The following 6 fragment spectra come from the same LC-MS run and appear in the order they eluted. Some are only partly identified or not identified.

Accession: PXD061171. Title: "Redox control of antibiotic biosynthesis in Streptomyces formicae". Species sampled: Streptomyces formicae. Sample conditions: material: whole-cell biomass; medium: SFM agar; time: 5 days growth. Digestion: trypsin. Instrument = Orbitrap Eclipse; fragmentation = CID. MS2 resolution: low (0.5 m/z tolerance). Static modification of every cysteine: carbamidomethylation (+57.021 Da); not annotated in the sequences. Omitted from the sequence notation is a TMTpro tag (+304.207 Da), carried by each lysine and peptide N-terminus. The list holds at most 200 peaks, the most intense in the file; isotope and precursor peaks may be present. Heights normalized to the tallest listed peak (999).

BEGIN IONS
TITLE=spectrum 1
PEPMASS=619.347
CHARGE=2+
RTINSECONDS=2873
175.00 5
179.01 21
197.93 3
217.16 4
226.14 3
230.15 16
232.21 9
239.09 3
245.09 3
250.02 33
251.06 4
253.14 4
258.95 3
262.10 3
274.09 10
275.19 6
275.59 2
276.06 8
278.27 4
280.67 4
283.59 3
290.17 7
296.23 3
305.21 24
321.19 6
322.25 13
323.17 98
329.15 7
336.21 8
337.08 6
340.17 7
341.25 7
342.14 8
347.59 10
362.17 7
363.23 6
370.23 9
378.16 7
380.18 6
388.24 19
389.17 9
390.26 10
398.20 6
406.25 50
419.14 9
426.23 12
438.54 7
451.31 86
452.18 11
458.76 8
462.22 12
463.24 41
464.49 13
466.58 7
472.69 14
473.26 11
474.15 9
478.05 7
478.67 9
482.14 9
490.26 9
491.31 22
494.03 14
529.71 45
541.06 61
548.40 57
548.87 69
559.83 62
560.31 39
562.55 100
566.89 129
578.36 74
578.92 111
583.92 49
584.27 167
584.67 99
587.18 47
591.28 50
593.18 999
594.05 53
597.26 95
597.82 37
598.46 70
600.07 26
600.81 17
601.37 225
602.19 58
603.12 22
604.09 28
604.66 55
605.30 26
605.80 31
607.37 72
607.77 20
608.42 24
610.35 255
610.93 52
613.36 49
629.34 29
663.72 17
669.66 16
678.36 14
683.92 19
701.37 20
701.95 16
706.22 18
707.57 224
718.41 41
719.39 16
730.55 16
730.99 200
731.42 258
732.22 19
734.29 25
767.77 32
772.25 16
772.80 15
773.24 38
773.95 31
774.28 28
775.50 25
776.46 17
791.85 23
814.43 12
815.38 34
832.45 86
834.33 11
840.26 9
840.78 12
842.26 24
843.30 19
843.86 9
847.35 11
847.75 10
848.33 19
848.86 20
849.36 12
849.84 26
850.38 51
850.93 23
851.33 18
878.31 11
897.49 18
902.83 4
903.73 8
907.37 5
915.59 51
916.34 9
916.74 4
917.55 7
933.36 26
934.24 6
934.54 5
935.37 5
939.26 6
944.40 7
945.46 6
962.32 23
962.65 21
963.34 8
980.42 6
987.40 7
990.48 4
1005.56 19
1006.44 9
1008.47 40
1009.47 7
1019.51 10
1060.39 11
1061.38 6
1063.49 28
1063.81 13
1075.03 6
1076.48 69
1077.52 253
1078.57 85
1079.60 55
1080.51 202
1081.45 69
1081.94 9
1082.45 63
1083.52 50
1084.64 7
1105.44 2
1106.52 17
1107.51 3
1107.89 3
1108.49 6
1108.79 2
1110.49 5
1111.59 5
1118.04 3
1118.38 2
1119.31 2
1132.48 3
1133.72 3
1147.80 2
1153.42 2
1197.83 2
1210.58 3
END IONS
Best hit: TGPPGTFTR [likely]
Peak assignments: 610.35 (p-H2O++), 832.45 (y8), 463.24 (b2), 560.31 (b3), 1063.49 (b8), 962.65 (b7)

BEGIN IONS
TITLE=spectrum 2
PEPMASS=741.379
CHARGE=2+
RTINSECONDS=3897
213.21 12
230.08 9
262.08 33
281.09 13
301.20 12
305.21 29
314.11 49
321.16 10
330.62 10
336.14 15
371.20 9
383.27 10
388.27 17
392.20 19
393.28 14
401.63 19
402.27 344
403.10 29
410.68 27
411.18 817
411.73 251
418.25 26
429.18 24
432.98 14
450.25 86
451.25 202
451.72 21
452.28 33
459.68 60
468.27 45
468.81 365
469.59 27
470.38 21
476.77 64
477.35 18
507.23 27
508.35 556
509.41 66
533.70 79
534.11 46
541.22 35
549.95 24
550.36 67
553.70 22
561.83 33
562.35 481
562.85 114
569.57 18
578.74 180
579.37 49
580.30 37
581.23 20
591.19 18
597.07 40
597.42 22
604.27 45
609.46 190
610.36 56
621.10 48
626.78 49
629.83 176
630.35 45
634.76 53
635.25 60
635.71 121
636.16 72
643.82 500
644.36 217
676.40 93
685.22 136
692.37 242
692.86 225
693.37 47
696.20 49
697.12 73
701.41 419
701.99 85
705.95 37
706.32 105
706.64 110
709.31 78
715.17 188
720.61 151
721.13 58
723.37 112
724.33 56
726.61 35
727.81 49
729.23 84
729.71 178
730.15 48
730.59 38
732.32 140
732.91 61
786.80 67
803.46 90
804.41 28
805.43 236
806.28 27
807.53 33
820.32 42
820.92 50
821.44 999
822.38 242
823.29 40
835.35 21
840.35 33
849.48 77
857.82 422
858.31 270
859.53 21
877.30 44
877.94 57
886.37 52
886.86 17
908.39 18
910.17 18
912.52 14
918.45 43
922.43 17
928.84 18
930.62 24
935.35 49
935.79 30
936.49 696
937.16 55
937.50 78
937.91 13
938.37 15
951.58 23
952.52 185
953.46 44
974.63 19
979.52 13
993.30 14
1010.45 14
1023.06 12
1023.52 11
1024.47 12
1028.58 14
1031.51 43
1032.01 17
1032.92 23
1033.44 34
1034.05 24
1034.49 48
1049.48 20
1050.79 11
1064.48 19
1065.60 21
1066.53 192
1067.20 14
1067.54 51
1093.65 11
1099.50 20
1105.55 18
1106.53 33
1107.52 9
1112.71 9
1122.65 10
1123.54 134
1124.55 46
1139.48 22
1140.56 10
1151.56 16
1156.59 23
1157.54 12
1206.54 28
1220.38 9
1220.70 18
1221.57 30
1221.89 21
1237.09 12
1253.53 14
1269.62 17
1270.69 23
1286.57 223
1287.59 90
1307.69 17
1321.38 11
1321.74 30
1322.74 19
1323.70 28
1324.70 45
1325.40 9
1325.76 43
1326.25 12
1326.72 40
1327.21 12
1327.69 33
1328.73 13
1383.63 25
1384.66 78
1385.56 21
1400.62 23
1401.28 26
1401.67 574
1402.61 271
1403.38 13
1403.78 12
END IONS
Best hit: unknown

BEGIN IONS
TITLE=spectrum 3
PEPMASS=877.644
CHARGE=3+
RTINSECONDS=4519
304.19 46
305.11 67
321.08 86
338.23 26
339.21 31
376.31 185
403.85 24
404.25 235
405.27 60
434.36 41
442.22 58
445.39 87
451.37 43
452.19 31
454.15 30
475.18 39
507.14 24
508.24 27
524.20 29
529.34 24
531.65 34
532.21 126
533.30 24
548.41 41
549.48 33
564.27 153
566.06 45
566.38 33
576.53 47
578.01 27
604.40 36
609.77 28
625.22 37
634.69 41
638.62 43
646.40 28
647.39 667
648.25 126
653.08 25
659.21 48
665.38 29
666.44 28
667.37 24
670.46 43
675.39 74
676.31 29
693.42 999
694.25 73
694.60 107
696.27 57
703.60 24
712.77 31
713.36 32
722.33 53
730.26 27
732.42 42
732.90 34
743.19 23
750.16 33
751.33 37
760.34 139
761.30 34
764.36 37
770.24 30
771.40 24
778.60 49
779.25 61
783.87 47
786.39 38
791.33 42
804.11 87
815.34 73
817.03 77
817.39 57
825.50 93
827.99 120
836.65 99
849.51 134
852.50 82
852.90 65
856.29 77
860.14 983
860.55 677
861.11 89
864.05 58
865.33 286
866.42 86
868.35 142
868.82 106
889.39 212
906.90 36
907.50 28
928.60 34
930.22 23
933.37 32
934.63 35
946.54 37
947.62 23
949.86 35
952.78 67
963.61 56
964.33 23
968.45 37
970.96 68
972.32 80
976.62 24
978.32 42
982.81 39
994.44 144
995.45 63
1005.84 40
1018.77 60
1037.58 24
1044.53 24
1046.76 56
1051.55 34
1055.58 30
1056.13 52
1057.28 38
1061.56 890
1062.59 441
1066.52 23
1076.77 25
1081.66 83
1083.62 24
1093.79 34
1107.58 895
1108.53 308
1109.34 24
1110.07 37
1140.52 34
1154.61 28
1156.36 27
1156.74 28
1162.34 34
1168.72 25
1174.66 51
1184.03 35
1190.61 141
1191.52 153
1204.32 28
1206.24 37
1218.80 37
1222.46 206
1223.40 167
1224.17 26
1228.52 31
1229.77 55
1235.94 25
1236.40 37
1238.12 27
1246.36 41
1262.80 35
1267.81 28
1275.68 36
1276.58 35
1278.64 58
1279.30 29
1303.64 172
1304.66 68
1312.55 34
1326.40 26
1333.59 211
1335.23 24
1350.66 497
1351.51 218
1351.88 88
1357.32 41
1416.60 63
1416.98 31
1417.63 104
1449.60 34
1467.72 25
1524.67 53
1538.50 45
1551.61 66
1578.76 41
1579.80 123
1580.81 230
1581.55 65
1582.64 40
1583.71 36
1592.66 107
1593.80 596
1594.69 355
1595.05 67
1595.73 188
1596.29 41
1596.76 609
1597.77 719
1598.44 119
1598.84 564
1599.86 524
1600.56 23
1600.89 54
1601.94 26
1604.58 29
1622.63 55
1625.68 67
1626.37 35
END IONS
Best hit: none found

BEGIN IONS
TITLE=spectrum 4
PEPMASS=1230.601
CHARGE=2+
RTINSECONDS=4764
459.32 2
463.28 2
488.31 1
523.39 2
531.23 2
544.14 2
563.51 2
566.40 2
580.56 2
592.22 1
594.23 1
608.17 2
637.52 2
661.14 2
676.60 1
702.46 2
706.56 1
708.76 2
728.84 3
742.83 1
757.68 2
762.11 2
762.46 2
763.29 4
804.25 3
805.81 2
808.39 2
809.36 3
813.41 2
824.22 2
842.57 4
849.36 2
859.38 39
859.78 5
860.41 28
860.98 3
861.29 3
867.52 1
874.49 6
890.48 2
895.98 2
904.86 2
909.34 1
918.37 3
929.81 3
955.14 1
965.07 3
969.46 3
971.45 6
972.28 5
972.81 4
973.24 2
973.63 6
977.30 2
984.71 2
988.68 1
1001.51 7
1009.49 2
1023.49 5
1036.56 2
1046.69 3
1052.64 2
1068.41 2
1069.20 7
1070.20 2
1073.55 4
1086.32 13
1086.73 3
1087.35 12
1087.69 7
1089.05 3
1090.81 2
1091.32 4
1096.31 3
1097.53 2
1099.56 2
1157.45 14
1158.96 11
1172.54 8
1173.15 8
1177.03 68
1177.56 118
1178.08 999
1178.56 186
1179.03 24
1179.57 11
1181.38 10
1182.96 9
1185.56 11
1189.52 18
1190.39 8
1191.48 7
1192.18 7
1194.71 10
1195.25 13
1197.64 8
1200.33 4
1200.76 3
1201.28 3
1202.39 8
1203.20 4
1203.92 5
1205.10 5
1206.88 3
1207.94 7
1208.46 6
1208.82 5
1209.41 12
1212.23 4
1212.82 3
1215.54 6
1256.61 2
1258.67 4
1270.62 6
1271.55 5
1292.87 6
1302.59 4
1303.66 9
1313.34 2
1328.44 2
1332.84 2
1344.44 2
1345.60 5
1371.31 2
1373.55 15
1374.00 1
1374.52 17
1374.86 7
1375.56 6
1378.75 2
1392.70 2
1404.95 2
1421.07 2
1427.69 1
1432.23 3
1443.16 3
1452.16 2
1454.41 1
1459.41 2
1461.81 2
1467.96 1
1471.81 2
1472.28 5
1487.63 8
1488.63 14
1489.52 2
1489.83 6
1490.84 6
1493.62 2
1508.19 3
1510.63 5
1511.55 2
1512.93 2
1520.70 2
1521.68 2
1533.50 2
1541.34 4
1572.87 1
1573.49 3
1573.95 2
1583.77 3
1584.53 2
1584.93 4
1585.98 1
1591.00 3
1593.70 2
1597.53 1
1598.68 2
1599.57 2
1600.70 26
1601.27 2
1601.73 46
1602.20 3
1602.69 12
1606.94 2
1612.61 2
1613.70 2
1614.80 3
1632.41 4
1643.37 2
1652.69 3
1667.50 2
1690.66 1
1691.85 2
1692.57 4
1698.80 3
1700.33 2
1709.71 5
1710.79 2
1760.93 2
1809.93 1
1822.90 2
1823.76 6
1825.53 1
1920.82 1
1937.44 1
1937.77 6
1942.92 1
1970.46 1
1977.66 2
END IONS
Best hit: not identified

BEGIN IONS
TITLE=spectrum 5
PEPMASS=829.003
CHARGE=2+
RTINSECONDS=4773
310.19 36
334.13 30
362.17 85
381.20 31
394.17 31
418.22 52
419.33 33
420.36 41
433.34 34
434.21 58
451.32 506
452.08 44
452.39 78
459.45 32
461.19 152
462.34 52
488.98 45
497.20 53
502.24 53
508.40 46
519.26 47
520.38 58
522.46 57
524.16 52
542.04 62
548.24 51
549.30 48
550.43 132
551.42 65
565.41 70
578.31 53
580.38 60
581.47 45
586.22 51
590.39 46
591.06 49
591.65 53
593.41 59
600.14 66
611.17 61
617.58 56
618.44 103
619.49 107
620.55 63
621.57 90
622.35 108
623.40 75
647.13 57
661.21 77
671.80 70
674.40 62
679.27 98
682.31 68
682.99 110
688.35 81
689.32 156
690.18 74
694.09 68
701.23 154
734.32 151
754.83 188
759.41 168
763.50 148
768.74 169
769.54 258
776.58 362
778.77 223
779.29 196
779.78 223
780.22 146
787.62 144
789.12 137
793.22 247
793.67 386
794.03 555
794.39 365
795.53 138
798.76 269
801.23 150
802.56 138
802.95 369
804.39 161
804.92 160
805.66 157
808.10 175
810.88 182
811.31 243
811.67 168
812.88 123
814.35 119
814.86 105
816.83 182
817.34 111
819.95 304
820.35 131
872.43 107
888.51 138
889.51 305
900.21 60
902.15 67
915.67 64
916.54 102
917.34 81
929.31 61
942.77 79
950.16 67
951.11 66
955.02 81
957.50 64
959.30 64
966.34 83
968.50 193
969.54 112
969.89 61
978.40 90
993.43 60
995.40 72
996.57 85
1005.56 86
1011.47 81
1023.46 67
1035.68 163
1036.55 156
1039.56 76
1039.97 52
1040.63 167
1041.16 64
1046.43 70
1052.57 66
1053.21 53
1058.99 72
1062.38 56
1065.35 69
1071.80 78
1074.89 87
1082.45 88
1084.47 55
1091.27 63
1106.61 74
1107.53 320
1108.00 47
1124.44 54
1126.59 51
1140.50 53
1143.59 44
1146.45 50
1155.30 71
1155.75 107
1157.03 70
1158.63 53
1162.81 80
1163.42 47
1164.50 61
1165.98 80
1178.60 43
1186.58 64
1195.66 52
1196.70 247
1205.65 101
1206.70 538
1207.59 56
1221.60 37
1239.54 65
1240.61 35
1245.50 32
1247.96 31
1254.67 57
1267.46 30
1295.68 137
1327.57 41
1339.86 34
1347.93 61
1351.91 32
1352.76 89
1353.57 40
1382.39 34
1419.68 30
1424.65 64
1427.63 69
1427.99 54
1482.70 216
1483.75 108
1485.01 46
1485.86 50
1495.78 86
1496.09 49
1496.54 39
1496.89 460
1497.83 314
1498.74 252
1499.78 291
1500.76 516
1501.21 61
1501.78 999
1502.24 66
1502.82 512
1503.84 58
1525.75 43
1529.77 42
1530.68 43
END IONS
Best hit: not identified

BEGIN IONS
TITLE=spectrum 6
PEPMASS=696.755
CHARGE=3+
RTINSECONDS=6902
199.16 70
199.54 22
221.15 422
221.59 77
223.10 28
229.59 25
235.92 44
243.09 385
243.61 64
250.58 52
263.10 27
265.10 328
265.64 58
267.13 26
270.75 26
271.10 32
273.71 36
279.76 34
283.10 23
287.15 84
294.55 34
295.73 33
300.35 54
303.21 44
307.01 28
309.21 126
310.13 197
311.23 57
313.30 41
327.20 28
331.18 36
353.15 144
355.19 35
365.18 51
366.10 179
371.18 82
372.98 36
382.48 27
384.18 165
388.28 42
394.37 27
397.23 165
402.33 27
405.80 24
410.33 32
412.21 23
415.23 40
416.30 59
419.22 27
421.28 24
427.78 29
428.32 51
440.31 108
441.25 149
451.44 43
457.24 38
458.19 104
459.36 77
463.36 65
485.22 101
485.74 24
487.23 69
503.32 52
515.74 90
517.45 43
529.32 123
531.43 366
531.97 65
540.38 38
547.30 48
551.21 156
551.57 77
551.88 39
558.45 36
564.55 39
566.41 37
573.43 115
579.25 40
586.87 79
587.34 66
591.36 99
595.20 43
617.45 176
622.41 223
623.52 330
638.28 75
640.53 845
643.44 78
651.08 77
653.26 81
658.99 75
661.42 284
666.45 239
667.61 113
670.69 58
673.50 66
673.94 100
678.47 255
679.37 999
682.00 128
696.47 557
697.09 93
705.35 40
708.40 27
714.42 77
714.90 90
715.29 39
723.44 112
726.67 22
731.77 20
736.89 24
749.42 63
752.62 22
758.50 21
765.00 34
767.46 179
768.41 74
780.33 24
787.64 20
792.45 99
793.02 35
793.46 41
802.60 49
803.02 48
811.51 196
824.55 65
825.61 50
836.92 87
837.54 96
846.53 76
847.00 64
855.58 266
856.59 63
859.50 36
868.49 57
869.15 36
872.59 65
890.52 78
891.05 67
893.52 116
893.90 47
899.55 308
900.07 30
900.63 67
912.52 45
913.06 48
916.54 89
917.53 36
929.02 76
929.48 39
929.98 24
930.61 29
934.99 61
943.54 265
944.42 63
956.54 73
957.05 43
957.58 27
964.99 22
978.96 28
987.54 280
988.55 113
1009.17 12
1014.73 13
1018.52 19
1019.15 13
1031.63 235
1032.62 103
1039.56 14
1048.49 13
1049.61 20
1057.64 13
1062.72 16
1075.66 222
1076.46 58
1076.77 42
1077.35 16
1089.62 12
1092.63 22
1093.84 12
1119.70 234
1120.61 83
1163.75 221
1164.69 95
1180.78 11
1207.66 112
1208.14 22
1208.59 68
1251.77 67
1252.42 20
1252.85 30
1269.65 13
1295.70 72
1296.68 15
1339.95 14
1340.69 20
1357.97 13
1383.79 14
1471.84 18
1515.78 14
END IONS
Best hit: no reliable match